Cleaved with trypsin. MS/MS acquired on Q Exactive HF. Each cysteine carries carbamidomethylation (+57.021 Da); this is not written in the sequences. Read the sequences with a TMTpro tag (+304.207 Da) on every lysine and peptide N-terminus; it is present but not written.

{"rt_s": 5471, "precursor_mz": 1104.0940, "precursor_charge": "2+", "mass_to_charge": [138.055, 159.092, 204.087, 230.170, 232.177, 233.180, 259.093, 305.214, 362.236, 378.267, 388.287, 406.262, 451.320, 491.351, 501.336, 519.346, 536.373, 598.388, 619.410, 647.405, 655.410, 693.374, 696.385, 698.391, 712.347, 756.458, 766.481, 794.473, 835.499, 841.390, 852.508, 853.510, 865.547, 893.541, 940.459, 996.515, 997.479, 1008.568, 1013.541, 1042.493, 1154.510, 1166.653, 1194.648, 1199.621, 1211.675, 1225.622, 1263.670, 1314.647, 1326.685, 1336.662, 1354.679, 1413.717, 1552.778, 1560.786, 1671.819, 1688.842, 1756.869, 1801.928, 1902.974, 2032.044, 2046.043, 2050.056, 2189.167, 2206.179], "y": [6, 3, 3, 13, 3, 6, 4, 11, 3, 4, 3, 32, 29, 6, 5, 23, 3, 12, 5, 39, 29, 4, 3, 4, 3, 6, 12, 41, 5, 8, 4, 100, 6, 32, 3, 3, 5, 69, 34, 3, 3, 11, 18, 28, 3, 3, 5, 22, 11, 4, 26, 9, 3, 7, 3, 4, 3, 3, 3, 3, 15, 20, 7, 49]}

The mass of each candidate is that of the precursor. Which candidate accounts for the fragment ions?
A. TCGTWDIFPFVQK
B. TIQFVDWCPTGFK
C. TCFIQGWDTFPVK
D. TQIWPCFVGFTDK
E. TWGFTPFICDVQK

B = TIQFVDWCPTGFK. Totals of matched b and y ions: 4 for A, 22 for B, 4 for C, 6 for D and 4 for E.

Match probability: 99%
Interpreted peaks:
| m/z | ion |
|---|---|
| 159.092 | W immonium |
| 305.214 | intact tag |
| 378.267 | a1 |
| 406.262 | b1 |
| 451.320 | y1 |
| 491.351 | a2 |
| 501.336 | b2-H2O |
| 519.346 | b2 |
| 598.388 | y2 |
| 619.410 | a3 |
| 647.405 | b3 |
| 655.410 | y3 |
| 756.458 | y4 |
| 766.481 | a4 |
| 794.473 | b4 |
| 835.499 | y5-H2O |
| 853.510 | y5 |
| 865.547 | a5 |
| 893.541 | b5 |
| 996.515 | y6-NH3 |
| 1008.568 | b6 |
| 1013.541 | y6 |
| 1166.653 | a7 |
| 1194.648 | b7 |
| 1199.621 | y7 |
| 1314.647 | y8 |
| 1326.685 | a8 |
| 1336.662 | b8-H2O |
| 1354.679 | b8 |
| 1413.717 | y9 |
| 1552.778 | b10 |
| 1560.786 | y10 |
| 1671.819 | y11-NH3 |
| 1688.842 | y11 |
| 1756.869 | b12 |
| 1801.928 | y12 |